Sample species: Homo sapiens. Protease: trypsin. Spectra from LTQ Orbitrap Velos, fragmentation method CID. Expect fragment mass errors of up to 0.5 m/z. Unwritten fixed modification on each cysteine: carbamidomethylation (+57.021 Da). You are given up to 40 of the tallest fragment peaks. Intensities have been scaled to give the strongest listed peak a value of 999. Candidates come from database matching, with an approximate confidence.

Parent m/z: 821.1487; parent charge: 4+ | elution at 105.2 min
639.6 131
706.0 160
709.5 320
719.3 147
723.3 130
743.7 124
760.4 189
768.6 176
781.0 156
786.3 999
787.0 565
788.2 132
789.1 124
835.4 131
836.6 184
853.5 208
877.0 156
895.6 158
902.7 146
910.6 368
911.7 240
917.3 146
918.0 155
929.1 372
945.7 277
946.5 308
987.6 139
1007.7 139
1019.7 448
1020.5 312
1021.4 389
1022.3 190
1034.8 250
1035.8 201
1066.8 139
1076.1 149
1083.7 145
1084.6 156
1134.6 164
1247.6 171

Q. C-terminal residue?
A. R, that is, arginine.

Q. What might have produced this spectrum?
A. EK[Label:2H(4)]LGTPDEQLEM[Oxidation]ANCQAVILSVEDDTGHR[Label:13C(6)]
Conf.: 99%

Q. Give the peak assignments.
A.
m/z 709.5: y13++
m/z 835.4: y7
m/z 853.5: y15++
m/z 910.6: y16++
m/z 917.3: y24+++ or y8-NH3
m/z 1007.7: y27+++
m/z 1019.7: y18++
m/z 1021.4: y9
m/z 1022.3: y9 isotope
m/z 1134.6: y10
m/z 1247.6: y11

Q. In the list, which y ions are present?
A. y7, y9, y10, y11, y13, y15, y16, y18 and y27.